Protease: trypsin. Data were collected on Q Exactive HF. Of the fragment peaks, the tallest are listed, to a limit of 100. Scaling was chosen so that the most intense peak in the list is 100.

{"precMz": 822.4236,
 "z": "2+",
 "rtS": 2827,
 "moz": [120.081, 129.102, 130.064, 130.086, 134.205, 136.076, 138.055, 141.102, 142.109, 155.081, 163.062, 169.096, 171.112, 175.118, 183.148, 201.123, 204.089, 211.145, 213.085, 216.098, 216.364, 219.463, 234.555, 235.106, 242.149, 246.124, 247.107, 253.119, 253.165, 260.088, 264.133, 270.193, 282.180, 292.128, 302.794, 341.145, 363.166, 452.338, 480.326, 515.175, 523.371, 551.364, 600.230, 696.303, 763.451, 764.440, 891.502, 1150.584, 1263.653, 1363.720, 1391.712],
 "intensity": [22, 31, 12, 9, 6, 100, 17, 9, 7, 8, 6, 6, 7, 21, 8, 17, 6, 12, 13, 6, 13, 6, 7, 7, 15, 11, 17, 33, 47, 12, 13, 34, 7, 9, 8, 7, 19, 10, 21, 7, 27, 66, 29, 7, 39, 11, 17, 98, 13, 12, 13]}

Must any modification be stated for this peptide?
No, none.

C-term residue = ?
Alanine, written A.

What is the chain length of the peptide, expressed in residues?
Length: 15 residues.

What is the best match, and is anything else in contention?
  LRPLAPDQSGDIQYA (0.99)

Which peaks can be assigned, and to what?
136.076: Imm-Y; 141.102: internal AP-CO; 169.096: internal AP; 183.148: internal PL-CO; 211.145: internal PL; 213.085: internal PD; 216.098: internal QS; 235.106: y(2)-H2O; 242.149: internal IQ; 253.119: y(2); 253.165: b(2)-NH3; 260.088: internal SGD; 264.133: internal QY-CO; 270.193: b(2); 282.180: internal PLA; 292.128: internal QY; 341.145: internal PDQ; 363.166: y(3)-H2O; 480.326: b(4); 523.371: a(5); 551.364: b(5); 763.451: b(7); 891.502: b(8); 1150.584: b(11); 1263.653: b(12); 1363.720: a(13); 1391.712: b(13)

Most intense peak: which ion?
m/z 136.076 = Imm-Y; the immonium ion of tyrosine.

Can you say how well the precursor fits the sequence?
Against the calculated m/z of 822.4230, the error is +0.7 ppm.